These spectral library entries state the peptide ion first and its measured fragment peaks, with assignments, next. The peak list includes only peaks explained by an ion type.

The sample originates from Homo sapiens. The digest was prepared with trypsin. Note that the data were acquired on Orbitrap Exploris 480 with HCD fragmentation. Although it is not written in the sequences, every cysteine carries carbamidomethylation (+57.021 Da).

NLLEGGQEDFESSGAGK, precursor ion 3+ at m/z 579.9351
	120.081 = 100 "imm. F"
	129.102 = 37 "y1-H2O"
	130.087 = 20 "y1-NH3"
	147.113 = 25 "y1"
	159.076 = 15 "internal-EG-CO"
	187.072 = 17 "internal-EG"
	200.139 = 70 "a2"
	204.135 = 25 "y2"
	227.176 = 13 "internal-LL"
	228.134 = 44 "b2"
	341.218 = 23 "b3"
	419.224 = 28 "y5"
	506.258 = 57 "y6"
	617.294 = 14 "y7-H2O"
	635.299 = 47 "y7"
	782.368 = 28 "y8"
	897.396 = 20 "y9"
P(correct): 99%

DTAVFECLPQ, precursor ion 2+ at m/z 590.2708
	120.081 = 11 "imm. F"
	130.050 = 5 "y1-NH3"
	147.076 = 20 "y1"
	189.087 = 7 "a2"
	199.071 = 17 "b2-H2O"
	217.082 = 7 "b2"
	227.103 = 5 "y2-NH3"
	244.129 = 100 "y2"
	270.109 = 26 "b3-H2O"
	288.119 = 16 "b3"
	387.189 = 8 "b4"
	437.149 = 11 "internal-FEC"
P(correct): 99%

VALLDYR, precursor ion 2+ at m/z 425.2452
	136.076 = 15 "imm. Y"
	143.118 = 58 "a2"
	158.093 = 5 "y1-NH3"
	171.113 = 39 "b2"
	175.119 = 23 "y1"
	321.158 = 6 "y2-NH3"
	338.182 = 100 "y2"
	453.210 = 20 "y3"
	566.293 = 26 "y4"
	679.377 = 61 "y5"
	750.413 = 46 "y6"
P(correct): 99%

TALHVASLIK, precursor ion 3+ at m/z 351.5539
	110.071 = 74 "imm. H"
	129.103 = 49 "y1-H2O"
	130.086 = 53 "y1-NH3"
	145.097 = 79 "a2"
	147.113 = 100 "y1"
	171.113 = 18 "internal-VA"
	173.093 = 20 "b2"
	199.182 = 34 "internal-LI-CO"
	223.157 = 13 "internal-LH-CO"
	227.175 = 15 "internal-LI"
	251.151 = 29 "internal-LH"
	260.197 = 22 "y2"
	322.189 = 26 "internal-ALH"
	384.244 = 87 "y7²⁺"
	440.787 = 19 "y8²⁺"
	476.299 = 20 "y9²⁺"
	531.350 = 28 "y5"
	630.421 = 42 "y6"
	767.469 = 17 "y7"
P(correct): 99%